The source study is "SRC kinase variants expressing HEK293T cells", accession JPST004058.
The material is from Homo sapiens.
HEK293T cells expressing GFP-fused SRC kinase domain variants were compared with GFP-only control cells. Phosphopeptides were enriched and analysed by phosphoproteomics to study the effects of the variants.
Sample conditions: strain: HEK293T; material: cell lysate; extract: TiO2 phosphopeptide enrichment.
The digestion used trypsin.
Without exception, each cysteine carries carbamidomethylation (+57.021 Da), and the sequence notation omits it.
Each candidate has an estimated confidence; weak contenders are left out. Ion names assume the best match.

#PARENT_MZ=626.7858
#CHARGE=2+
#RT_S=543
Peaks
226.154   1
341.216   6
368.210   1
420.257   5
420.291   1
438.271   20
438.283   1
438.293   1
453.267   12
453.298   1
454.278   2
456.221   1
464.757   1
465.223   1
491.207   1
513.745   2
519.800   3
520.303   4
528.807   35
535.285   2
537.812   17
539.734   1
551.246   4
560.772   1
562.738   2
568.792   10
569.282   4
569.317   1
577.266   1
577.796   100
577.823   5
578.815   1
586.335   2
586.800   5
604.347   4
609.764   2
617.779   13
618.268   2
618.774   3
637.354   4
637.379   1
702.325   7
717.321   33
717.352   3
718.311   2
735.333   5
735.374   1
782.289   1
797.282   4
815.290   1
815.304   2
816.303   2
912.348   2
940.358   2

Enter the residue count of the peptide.
Length: 10 residues.

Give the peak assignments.
341.216 -> y3 +PPK | 438.271 -> y4 +P | 702.325 -> y6 +PS(ph) | 940.358 -> y8 +AS(ph) | 551.246 -> b4 | 815.290 -> b6 +PS(ph) | 912.348 -> b7 +P | 226.154 -> y2-H2O | 604.347 -> y6-H3PO4 | 539.734 -> y9-H2O 2+ | 453.267 -> b4-H3PO4 | 717.321 -> b6-H3PO4 | 797.282 -> b6-H2O | 456.221 -> b8-H3PO4 2+ | 577.796 -> precursor-H3PO4 2+ | 617.779 -> precursor-H2O 2+ | 618.268 -> precursor-NH3 2+ | 618.774 -> precursor-NH3 2+ isotope

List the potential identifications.
1. RRAS(ph)PS(ph)PPPK, probability 99%

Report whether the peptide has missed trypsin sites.
2, C-terminal to R1 and R2.